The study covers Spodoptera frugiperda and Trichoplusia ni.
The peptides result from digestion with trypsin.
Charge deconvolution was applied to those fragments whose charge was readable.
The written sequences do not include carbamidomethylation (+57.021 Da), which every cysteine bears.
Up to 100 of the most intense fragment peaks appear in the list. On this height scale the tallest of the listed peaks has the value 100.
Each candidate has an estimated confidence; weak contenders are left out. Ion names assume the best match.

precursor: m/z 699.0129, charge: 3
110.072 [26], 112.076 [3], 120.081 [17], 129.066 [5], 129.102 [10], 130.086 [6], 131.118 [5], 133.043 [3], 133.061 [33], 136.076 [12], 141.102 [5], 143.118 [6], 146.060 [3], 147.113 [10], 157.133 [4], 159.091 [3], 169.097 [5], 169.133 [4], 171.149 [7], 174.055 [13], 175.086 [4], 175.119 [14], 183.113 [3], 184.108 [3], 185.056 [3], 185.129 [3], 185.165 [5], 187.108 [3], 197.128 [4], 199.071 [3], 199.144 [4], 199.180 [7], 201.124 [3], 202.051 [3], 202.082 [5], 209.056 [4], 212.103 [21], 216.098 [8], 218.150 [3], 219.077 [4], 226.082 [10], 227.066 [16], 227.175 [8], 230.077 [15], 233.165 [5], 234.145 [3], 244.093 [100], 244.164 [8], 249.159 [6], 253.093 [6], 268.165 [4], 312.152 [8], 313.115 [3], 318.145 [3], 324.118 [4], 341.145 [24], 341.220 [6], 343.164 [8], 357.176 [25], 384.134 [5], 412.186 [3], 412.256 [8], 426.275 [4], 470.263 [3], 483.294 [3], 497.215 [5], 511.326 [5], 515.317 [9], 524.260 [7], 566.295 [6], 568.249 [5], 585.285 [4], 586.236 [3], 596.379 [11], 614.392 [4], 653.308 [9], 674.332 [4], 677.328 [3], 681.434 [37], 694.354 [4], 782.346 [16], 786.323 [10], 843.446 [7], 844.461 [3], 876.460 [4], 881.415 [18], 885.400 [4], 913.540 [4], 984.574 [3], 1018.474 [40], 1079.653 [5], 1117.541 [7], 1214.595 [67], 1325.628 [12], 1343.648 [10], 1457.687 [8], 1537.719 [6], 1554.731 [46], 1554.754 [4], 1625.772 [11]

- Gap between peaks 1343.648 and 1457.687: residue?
  The gap is 114.039, which matches asparagine (N), residue mass 114.043.

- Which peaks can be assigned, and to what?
  244.09: b2
1554.73: y12
1018.47: y7
110.07: immonium H
357.18: b3
341.15: int(PNE)
212.10: int(PN)
227.07: b2-NH3
782.35: y5
175.12: y1
136.08: immonium Y
1325.63: y10-H2O
1625.77: y13
226.08: b2-H2O
1343.65: y10
653.31: y4
216.10: a2
1457.69: y11
227.18: int(IL)
524.26: y3
1117.54: y8
199.18: int(IL-CO)
1537.72: y12-NH3
169.10: int(AP)
141.10: int(AP-CO)
674.33: int(PNEPVH)
157.13: int(LA-CO)
169.13: int(PV-CO)
197.13: int(PV)
1554.75: b14-NH3
426.28: int(QILA)
470.26: b4
159.09: immonium W
412.19: int(APNE)
185.13: int(LA)
184.11: int(PN-CO)

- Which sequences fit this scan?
  DQILAPNEPVHVEEYWR
Confidence: firm, 99%
Alternative assignments: none

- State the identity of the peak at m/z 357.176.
  What appears at m/z 357.176 is b3, namely the first 3 residues (DQI), charge 1+.